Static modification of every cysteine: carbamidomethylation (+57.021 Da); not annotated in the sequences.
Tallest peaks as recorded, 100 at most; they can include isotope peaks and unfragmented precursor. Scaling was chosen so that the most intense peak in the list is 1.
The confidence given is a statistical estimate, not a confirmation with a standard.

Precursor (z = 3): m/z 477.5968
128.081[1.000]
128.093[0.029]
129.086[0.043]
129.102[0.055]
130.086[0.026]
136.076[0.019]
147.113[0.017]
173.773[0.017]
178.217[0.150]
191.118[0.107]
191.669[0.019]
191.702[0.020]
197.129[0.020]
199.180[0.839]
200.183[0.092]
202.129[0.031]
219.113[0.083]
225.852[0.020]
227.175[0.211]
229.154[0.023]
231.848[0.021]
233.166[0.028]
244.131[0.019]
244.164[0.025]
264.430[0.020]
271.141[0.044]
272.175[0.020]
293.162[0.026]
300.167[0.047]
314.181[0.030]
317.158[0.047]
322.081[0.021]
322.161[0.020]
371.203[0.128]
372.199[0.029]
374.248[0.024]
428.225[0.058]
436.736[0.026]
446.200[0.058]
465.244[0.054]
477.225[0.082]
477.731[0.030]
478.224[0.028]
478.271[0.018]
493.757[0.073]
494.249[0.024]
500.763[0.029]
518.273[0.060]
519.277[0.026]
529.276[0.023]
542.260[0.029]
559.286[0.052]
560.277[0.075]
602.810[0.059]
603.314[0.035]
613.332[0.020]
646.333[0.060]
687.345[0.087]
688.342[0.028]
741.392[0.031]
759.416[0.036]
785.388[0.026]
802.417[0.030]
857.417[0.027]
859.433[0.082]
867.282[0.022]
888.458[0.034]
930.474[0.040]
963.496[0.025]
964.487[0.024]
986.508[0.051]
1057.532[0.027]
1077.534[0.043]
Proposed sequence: NKQWGKDSLLNK
Certainty: fairly high, 90%
Mods: none
Formula: C63H103N19O19
Monoisotopic mass: 1429.7678 Da
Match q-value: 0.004
Observed mass: 1429.769 Da
Peaks accounted for: 129.102 -> y1-H2O, 130.086 -> y1-NH3, 147.113 -> y1, 244.131 -> y2-NH3, 244.164 -> y4++, 371.203 -> b3, 529.276 -> b9++, 857.417 -> b7, 1057.532 -> b9

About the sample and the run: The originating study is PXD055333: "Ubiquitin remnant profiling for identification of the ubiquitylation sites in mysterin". Sample species: Homo sapiens. Experimental condition: strain: HEK293T; material: cells; genotype: mysterin wild type overexpression; extract: K-ε-GG ubiquitin remnant peptide enrichment. The protease used was trypsin. MS2 spectra: HCD, acquired on Orbitrap Fusion Lumos.